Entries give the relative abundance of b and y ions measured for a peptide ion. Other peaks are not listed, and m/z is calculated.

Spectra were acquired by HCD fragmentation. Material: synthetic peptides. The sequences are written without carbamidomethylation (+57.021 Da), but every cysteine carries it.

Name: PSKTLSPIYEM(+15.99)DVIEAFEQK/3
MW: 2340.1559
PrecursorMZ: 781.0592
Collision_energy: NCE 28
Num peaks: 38
147.113 8 y1
157.097 2 b3 2+
185.092 4 b2
275.171 13 y2
313.187 11 b3
356.205 9 b7 2+
404.214 13 y3
412.747 9 b8 2+
414.235 6 b4
432.727 2 y7 2+
494.279 7 b9 2+
527.319 13 b5
551.282 21 y4
558.800 11 b10 2+
613.292 6 y10 2+
614.351 36 b6
622.320 32 y5
632.318 7 b11 2+
677.813 2 y11 2+
689.832 42 b12 2+
711.404 2 b7
739.366 11 b13 2+
751.362 65 y6
759.345 8 y12 2+
795.908 2 b14 2+
824.488 30 b8
860.429 2 b15 2+
864.446 100 y7
895.948 2 b16 2+
907.930 6 y15 2+
963.515 19 y8
987.551 16 b9
1078.542 27 y9
1116.594 8 b10
1225.577 15 y10
1354.620 6 y11
1477.724 2 b13
1517.683 2 y12

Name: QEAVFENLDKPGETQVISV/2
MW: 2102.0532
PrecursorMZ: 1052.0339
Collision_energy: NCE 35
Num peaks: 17
118.086 4 y1
205.118 25 y2
258.108 69 b2
329.146 100 b3
428.214 22 b4
575.282 4 b5
704.325 3 b6
729.349 2 b13 2+
779.873 2 b14 2+
818.368 3 b7
923.483 2 y17 2+
929.494 7 y9
931.452 2 b8
1046.479 4 b9
1057.589 3 y10
1172.616 2 y11
1558.738 1 b14

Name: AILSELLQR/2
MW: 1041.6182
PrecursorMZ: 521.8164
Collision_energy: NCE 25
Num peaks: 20
175.119 9 y1
185.128 100 b2
265.176 1 y4 2+
298.213 24 b3
303.178 14 y2
329.698 1 y5 2+
373.214 1 y6 2+
385.245 6 b4
416.262 21 y3
429.756 45 y7 2+
486.298 4 y8 2+
514.287 5 b5
529.346 21 y4
627.371 4 b6
658.388 23 y5
740.455 1 b7
745.420 75 y6
858.504 87 y7
868.514 1 b8
971.588 1 y8